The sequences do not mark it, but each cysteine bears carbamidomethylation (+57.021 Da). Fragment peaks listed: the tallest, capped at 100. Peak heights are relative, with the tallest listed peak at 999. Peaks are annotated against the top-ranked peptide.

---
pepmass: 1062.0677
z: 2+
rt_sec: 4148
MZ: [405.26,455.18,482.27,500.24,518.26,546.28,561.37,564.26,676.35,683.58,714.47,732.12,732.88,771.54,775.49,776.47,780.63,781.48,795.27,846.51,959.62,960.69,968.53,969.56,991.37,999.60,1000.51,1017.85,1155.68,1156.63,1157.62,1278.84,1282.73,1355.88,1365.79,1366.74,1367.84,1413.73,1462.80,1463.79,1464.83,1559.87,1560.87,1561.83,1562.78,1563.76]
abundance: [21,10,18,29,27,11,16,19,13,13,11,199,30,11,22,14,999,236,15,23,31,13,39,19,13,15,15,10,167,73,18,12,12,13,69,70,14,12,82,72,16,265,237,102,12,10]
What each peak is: 561.37: y5, 676.35: y6, 732.12: y14++, 775.49: y7, 776.47: y7 isotope, 780.63: y15++, 846.51: y8, 959.62: y9, 960.69: y9 isotope, 968.53: b9, 969.56: b9 isotope, 1155.68: y11, 1156.63: y11 isotope, 1365.79: y13, 1366.74: y13 isotope, 1462.80: y14, 1463.79: y14 isotope, 1559.87: y15, 1560.87: y15 isotope
Best hit: [+27.9949]-FGTTEPPPLPVLAVDEATLK, probability 20% / FGT[+27.9949]TEPPPLPVLAVDEATLK, probability 10% / FGTT[+27.9949]EPPPLPVLAVDEATLK, probability 10%
Too few site-determining ions to place the modification firmly.
Neutral mass: 2122.121 Da

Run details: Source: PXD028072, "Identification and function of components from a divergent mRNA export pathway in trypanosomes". Origin (species): Trypanosoma cruzi Dm28c. The protein sample was treated with trypsin for digestion. MS used: LTQ Orbitrap XL ETD. Expect fragment mass errors of up to 0.5 m/z.